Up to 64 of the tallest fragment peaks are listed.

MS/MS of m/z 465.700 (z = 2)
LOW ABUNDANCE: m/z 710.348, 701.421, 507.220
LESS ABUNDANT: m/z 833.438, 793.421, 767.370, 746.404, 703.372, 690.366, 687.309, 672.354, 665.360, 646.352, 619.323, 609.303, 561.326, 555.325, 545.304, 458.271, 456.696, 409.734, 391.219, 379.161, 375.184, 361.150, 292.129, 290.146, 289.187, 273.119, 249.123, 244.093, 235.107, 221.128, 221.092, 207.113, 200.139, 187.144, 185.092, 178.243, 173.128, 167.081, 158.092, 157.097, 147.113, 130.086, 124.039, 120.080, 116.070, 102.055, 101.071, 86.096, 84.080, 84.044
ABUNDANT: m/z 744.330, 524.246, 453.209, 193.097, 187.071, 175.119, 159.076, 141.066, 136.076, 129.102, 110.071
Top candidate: GEGYAYDR (confidence 0.99)
Chemical formula: C40H55N11O15 | Explained intensity: 54% | Backbone bonds with an ion: 6 of 7 | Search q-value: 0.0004
Ion assignments:
y(6)	744.330
Y immonium	136.076
y(4)	524.246
a(2)	159.076
y(1)	175.119
b(2)	187.071
internal-GY-28	193.097
y(3)	453.209
y(5)	687.309
b(3)	244.093
internal-GY	221.092
E immonium	102.055
prec-18^2+	456.696
y(2)	290.146
internal-GYA	292.129
internal-YA-28	207.113
y(2)-17	273.119
y(1)-17	158.092
E-18 immonium	84.044
internal-YA	235.107
y(4)-17	507.220

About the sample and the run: The sample originates from Prevotella intermedia ATCC 25611 = DSM 20706. The sample: strain: ATCC 25611; medium: brain-heart infusion and tryptic soy broth with hemin, vitamin K and cysteine; time: 24 h growth. For digestion, trypsin was used. The instrument used was Orbitrap Fusion Lumos.